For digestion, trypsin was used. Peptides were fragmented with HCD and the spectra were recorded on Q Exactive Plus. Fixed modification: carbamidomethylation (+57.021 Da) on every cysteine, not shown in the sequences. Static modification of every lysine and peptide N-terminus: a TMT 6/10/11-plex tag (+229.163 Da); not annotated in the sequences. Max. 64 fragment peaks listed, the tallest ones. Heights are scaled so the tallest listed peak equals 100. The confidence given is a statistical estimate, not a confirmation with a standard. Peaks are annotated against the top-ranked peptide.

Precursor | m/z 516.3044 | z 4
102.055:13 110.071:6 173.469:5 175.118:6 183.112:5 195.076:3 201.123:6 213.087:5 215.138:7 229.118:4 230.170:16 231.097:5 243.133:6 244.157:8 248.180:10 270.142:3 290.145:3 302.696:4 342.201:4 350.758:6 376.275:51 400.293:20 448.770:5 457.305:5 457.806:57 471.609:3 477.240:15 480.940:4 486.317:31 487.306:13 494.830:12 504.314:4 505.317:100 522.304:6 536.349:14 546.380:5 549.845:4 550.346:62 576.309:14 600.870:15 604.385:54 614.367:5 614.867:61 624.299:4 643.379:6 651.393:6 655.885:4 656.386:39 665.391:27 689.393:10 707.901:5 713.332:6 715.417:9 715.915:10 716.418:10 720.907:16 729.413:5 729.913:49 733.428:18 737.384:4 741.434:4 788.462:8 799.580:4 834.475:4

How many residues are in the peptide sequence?
Number of residues: 12.

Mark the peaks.
- 102.06: immonium E
- 201.12: internal EV-CO
- 213.09: internal ET-H2O
- 229.12: internal EV
- 230.17: tag ion
- 231.10: internal ET
- 244.16: y(2)-H2O++
- 302.70: y(3)++
- 350.76: b(2)++
- 376.28: y(1)+
- 400.29: b(3)++
- 457.81: b(4)++
- 486.32: b(5)++
- 487.31: y(2)-H2O+
- 505.32: y(2)+
- 550.35: b(6)++
- 604.39: y(3)+
- 614.87: b(7)++
- 656.39: b(8)-H2O++
- 665.39: b(8)++
- 715.42: y(4)-H2O+
- 720.91: b(9)-H2O++
- 729.91: b(9)++
- 733.43: y(4)+
- 799.58: b(3)+
- 834.48: y(5)+

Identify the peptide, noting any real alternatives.
KIVN[Deamidated]GQETEVEK, firm, 99%

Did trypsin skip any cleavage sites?
No cut occurred after K1, so the count is 1.

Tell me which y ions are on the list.
y1, y2, y3, y4 and y5.

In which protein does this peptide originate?
AMP-dependent synthetase/ligase domain-containing protein (CTHT_0030170, G0S3P9, Chaetomium thermophilum), residues 89 to 100.

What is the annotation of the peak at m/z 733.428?
At m/z 733.428 the ion is y(4)+, which denotes the last 4 residues (EVEK), charge 1+.